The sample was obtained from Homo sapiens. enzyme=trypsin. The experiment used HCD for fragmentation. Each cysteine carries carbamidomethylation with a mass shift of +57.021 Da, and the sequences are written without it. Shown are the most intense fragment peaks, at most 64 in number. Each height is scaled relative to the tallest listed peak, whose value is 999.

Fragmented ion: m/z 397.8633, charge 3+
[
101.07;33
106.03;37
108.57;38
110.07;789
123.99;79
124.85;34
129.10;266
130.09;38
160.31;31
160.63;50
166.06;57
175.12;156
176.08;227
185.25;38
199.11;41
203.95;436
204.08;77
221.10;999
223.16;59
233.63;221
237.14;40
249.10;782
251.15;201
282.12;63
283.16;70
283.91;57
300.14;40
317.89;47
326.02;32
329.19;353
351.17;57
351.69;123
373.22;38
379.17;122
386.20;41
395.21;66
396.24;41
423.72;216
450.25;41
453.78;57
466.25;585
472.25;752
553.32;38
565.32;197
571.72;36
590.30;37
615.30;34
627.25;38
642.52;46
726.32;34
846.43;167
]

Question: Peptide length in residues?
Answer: Residue count: 11.

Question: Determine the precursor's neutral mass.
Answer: With 1.00728 as the proton mass, (m/z − 1.00728) × 3 = 1190.568 Da.

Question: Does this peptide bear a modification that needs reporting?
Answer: Yes. The peptide carries the following: cyclisation to pyroglutamate on the N-terminus.

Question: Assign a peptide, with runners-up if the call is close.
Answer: [Gln->pyro-Glu]-QHPGSHVHGPR
P(correct): 99%

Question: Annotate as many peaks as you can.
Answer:
101.07 → imm. Q
110.07 → imm. H
175.12 → y1
221.10 → a2
233.63 → y4++
237.14 → internal-HV
249.10 → b2
282.12 → internal-GSH
283.16 → y5++
329.19 → y3
351.69 → y6++
379.17 → internal-HPGS
386.20 → y7-H2O++
395.21 → y7++
423.72 → y8++
466.25 → y4
472.25 → y9++
565.32 → y5
615.30 → internal-PGSHVH
627.25 → b6
846.43 → y8

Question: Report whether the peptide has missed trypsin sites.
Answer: Count: 0.

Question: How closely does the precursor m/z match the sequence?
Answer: The m/z calculates to 397.8637, so the error is -1.1 ppm.